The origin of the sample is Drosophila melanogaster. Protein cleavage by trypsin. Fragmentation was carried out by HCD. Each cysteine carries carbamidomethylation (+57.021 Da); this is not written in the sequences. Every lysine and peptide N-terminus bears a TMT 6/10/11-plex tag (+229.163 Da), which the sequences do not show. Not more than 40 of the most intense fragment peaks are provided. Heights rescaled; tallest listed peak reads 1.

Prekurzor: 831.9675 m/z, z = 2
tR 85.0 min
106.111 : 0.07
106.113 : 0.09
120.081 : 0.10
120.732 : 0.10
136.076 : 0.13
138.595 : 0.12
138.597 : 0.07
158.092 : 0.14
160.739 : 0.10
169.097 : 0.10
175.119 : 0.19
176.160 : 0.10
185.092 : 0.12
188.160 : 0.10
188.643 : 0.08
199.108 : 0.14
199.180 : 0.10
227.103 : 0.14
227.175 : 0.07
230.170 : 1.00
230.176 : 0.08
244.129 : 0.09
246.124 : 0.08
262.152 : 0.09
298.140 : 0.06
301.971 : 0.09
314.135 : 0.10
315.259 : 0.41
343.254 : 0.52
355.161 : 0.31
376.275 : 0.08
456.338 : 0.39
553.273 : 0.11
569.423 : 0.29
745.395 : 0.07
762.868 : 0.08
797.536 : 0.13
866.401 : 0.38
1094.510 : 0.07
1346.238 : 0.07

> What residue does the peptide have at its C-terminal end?
Arginine (R)

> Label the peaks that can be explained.
| m/z | ion |
|---|---|
| 136.076 | immonium Y |
| 158.092 | y(1)-17 |
| 175.119 | y(1) |
| 185.092 | int. SP |
| 199.108 | int. PE-28 |
| 199.180 | int. LL-28 |
| 227.103 | int. PE |
| 227.175 | int. LL |
| 230.170 | tag ion |
| 262.152 | y(2) |
| 314.135 | int. SPE |
| 315.259 | a(1) |
| 343.254 | b(1) |
| 355.161 | int. PEQ |
| 456.338 | b(2) |
| 553.273 | y(4) |
| 569.423 | b(3) |
| 797.536 | b(5) |
| 866.401 | y(7) |
| 1094.510 | y(9) |

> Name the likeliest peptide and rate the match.
  LLLLDSPEQYSR, very strong

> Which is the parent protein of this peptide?
Integrator complex subunit 1 (IntS1, Q9W1C5), residues 595 to 606.

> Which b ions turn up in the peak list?
b1, b2, b3 and b5.

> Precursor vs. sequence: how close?
The theoretical m/z is 831.9668, which gives an error of +0.8 ppm.

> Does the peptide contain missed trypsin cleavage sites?
There are none.